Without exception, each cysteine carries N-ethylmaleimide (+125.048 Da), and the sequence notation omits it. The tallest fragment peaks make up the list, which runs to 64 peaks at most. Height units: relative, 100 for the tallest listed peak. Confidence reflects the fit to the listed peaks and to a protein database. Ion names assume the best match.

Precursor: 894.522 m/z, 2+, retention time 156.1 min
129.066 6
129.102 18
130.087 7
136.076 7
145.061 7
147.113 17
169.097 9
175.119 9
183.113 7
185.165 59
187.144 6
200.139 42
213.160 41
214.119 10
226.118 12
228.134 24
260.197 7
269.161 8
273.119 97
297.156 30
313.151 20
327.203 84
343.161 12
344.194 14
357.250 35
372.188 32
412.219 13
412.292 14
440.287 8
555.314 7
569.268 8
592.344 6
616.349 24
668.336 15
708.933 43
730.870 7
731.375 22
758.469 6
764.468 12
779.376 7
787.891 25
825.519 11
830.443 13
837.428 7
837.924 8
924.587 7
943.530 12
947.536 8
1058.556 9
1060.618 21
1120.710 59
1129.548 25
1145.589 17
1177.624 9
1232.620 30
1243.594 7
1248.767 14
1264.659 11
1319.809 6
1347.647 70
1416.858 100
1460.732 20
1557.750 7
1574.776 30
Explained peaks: y1 = 147.113; y2 = 260.197; y3 = 357.250; y8 = 825.519; y9 = 924.587; y11 = 1120.710; y13 = 1248.767; y14 = 1319.809; y15 = 1416.858; y15^2 = 708.933; y16^2 = 758.469; b2 = 145.061; b3 = 273.119; b4 = 372.188; b8 = 668.336; y1-H2O = 129.102; y1-NH3 = 130.087; a4 = 344.194; int(PAG) = 226.118; int(PAGA) = 297.156
Candidate: SGQVPAGAPVVGVQAIPLK
Assignment confidence: 0.99
Competing matches: n/a
Chemical formula: C81H138N22O23 | Calculated mass: 1787.0305 Da | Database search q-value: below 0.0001 | Residues whose order the peaks leave open: S1-G2, G7-A8, P9-V10, G12-I16

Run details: Sample origin: Drosophila melanogaster. Conditions of this sample: strain: S2R+; material: cells; genotype: control knockdown (lacZ dsRNA). Protease: trypsin. The mass spectrometer used was Q Exactive Plus, with HCD as the fragmentation method.